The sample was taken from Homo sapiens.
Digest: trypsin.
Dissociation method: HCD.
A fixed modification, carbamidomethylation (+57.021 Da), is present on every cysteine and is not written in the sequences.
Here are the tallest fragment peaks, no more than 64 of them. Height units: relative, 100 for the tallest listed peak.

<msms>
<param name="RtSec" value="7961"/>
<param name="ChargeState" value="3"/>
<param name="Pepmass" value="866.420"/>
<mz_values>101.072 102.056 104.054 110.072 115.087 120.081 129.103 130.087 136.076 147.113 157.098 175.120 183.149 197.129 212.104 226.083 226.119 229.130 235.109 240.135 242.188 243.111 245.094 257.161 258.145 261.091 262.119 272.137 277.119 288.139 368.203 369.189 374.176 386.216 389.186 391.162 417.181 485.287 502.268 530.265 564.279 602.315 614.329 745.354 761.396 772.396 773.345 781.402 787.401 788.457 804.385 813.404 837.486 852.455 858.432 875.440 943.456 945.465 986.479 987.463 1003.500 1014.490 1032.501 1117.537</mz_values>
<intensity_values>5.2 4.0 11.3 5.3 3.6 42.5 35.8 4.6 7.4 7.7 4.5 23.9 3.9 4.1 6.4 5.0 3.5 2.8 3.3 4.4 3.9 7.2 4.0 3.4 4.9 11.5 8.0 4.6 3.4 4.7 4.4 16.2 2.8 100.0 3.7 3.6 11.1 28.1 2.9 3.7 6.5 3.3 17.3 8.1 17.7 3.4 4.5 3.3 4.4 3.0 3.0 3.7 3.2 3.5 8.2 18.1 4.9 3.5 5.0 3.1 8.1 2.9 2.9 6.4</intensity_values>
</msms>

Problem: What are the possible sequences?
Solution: GVMEIKEASSVSDFNQNFEVPNR
Conf.: 90%

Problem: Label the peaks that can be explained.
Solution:
101.072: imm Q
102.056: imm E
104.054: imm M
120.081: imm F
129.103: a2
157.098: b2
175.120: y1
197.129: internal VP
212.104: internal PN
240.135: internal KE-H2O
242.188: internal IK
243.111: internal NQ
258.145: internal KE
261.091: internal ME
262.119: internal FN
272.137: y2-NH3
277.119: internal FE
288.139: b3
368.203: y3-H2O
369.189: y3-NH3
374.176: internal MEI
386.216: y3
389.186: a4
391.162: internal NFE
417.181: b4
485.287: y4
502.268: a5
530.265: b5
614.329: y5
761.396: y6
787.401: b7
858.432: b8
875.440: y7
945.465: b9
986.479: y8-NH3
1003.500: y8
1014.490: b10-H2O
1032.501: b10
1117.537: y9

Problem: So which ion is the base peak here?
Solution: Peak at m/z 386.216, assigned y3: the last 3 residues (PNR), charge 1+.

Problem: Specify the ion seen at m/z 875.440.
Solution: m/z 875.440 is identified as y7, representing the last 7 residues (NFEVPNR), charge 1+.